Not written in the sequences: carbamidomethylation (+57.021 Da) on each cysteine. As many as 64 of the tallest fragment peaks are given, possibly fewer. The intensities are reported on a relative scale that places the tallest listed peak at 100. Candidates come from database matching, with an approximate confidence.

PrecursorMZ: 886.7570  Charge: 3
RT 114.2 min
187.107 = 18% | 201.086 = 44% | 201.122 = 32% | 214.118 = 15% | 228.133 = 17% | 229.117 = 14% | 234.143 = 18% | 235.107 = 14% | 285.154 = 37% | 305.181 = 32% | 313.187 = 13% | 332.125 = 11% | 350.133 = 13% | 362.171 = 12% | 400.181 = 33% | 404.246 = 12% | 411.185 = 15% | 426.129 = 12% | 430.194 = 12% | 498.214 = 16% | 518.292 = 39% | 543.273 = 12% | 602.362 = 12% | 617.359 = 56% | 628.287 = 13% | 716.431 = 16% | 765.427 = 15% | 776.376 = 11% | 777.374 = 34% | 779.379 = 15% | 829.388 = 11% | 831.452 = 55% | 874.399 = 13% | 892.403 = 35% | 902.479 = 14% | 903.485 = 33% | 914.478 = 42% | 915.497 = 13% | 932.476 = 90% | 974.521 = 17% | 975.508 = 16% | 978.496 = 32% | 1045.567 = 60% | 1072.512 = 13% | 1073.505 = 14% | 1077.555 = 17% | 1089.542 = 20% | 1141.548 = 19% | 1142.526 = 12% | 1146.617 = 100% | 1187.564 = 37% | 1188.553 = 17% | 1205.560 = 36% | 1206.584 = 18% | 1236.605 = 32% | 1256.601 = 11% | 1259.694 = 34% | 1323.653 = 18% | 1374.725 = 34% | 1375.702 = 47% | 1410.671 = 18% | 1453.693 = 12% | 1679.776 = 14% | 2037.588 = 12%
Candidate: EAIDSFIKADDPTNYM[+15.9949]DVVNVASK (99%)
Elemental formula: C115H180N28O42S; Theoretical neutral mass: 2657.2531 Da; Explained intensity: 38%; Backbone bonds with an ion: 13 of 23; Protein: Clathrin heavy chain (MEDL_5852, A0A8S3Q3R5); Measured neutral mass: 2657.249 Da; Order not shown by the fragments: E1-A2, I3-I7, K8-A9, P12-N14, S23-K24
Fragment ions:
b2 201.086
y2 234.143
internal-NVA 285.154
y3 305.181
internal-VVN 313.187
internal-DSF-H2O 332.125
internal-DSF 350.133
y4 404.246
b4-H2O 411.185
internal-YM[+15.9949]D 426.129
internal-KADD 430.194
b5-H2O 498.214
y5 518.292
y6 617.359
y7 716.431
b7 776.376
y8 831.452
b9 975.508
y9 978.496
b10-NH3 1073.505
y10-CH4SO 1077.555
y10 1141.548
b11-H2O 1187.564
b11 1205.560
y23-NH3^2+ 1256.601
y13 1453.693

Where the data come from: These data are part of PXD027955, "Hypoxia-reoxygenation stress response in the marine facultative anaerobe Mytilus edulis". The sample was obtained from Mytilus edulis. The protein sample was treated with trypsin for digestion. The instrument in this experiment was Q Exactive.